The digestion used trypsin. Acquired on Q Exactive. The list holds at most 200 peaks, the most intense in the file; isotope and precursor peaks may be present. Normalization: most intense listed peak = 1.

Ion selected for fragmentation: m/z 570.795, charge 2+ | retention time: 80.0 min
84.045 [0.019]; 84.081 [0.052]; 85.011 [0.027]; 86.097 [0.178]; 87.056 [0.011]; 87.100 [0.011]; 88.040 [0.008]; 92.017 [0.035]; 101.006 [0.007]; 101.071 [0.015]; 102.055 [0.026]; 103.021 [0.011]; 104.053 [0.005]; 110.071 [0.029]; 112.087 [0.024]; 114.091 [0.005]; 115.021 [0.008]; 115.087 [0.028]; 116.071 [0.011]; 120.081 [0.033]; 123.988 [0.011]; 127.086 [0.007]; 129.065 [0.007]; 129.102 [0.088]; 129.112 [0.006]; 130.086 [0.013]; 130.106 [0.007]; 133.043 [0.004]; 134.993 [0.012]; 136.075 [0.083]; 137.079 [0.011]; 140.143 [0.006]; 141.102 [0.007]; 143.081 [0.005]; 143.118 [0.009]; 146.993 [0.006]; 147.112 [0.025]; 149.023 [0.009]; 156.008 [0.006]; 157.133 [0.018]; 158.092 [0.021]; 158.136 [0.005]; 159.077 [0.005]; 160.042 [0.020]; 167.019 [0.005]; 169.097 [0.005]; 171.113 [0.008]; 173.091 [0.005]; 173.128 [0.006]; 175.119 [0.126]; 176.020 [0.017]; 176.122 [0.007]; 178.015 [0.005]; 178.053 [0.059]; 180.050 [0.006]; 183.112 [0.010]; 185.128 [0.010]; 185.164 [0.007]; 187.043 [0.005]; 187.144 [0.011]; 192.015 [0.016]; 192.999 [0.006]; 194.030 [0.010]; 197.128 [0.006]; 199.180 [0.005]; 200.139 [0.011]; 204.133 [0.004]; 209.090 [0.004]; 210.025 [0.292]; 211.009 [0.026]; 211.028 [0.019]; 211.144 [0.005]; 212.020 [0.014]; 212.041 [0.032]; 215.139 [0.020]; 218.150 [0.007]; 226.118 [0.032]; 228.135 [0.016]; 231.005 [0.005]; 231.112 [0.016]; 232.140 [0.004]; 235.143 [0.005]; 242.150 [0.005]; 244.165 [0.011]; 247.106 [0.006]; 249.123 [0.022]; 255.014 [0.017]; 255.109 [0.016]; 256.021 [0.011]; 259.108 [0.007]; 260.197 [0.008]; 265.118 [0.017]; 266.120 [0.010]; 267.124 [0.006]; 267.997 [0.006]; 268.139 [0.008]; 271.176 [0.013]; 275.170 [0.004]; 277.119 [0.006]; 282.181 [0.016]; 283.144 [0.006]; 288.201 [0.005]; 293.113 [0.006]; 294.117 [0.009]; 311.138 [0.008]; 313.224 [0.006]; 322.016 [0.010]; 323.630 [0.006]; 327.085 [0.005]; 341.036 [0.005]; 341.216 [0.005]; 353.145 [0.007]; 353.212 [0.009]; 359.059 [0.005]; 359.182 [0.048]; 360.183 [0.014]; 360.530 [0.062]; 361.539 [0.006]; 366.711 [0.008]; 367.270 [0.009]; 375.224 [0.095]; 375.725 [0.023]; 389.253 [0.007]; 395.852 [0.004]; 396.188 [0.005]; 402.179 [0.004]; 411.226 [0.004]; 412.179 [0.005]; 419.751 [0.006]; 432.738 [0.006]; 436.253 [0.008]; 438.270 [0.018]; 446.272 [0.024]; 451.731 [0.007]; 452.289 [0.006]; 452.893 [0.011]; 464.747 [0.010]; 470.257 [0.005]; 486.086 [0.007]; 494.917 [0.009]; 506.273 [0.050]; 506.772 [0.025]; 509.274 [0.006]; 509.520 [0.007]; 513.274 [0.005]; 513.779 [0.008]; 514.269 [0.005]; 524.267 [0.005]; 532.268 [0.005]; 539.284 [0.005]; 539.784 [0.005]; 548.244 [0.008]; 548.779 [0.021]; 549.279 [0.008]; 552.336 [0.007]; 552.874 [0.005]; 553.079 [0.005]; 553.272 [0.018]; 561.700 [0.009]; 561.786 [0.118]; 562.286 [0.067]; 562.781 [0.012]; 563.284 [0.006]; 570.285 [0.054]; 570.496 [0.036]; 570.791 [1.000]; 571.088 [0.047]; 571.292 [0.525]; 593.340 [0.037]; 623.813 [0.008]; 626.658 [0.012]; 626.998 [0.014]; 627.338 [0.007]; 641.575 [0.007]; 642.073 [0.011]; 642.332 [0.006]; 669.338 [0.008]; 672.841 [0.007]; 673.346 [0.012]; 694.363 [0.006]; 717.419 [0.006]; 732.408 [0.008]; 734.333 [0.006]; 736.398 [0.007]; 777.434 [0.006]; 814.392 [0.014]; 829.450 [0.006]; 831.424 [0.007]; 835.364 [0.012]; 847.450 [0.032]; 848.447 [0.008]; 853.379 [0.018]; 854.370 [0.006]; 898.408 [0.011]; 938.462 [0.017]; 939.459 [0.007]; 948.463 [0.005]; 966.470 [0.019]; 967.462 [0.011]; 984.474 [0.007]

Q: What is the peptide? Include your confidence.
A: EFDRFGTIR
How sure: 98%

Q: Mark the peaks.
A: Imm-E-H2O 84.045 | Imm-L/I 86.097 | Imm-L/I+i 87.100 | Imm-D 88.040 | a(1) 102.055 | Imm-R-NH3 112.087 | Imm-F 120.081 | Imm-R 129.112 | y(1)-NH3 158.092 | y(1) 175.119 | y(1)+i 176.122 | a(2) 249.123 | b(2)-H2O 259.108 | y(2)-NH3 271.176 | b(2) 277.119 | y(2) 288.201 | y(6)-NH3²⁺ 366.711 | y(6)²⁺ 375.224 | y(6)²⁺+i 375.725 | y(3) 389.253 | y(7)²⁺ 432.738 | y(4) 446.272 | y(8)²⁺ 506.273 | y(8)²⁺+i 506.772 | b(4) 548.244 | prec-H2O²⁺ 561.786 | prec-H2O²⁺+i 562.286 | prec²⁺ 570.791 | prec²⁺+i 571.292 | y(5) 593.340 | y(6)-NH3 732.408 | b(6)-H2O 734.333 | b(7)-H2O 835.364 | y(7)-NH3 847.450 | y(7)-NH3+i 848.447 | b(7) 853.379 | b(8)-H2O 948.463 | b(8) 966.470

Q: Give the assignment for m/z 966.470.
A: That peak, m/z 966.470, is b(8): the first 8 residues (EFDRFGTI), charge 1+.

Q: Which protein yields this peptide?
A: RNA-binding protein 15 (RBM15, Q96T37, Homo sapiens), residues 474 to 482 (other genes whose proteins hold it: 1).

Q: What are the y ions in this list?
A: y1, y2, y3, y4, y5, y6, y7 and y8.